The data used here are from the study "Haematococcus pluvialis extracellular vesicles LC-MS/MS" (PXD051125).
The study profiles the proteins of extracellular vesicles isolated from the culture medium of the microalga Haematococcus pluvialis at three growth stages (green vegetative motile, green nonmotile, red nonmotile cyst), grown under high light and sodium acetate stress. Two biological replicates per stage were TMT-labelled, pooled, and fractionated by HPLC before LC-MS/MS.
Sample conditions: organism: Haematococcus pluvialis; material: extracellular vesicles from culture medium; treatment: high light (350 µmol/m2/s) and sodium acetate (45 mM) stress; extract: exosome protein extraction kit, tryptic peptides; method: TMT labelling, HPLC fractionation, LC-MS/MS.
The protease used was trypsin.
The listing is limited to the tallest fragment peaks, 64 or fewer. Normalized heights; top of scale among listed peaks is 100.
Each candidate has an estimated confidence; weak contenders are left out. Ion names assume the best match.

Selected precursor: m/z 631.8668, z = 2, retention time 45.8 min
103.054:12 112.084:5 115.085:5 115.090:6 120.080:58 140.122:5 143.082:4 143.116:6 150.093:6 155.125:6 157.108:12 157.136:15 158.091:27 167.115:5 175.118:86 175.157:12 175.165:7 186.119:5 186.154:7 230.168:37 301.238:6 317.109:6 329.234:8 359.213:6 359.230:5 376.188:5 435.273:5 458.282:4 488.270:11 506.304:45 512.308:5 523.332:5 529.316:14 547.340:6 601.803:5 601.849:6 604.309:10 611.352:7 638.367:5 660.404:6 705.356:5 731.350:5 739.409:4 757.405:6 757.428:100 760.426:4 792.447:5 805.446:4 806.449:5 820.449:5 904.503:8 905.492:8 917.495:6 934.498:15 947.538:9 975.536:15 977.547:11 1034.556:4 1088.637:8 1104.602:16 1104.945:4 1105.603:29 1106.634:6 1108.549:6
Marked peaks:
imm(F)	120.080
y1-H2O	157.108
y1-NH3	158.091
y1	175.118
intact tag	230.168
a1	301.238
b1	329.234
int. LDF	376.188
b2	458.282
y4	506.304
b3	529.316
y5-NH3	604.309
b5-H2O	739.409
b5	757.428
y7	805.446
b6	904.503
y8	934.498
a7	947.538
b7	975.536
b8	1088.637
ID: [+229.1629]-VEALDFALR, secure, 99%
Chemical formula: C55[13C]4H96N13[15N]O16; Calculated monoisotopic mass: 1261.7233 Da; Precursor mass error: -3.4 ppm; Bond coverage: 7 of 8; Source protein: Chloroplast oxygen-evolving protein 3 (HaLaN_06397, A0A699Z683); Location: 170-178; Measured neutral mass: 1261.719 Da; Residues whose order the peaks leave open: L4-D5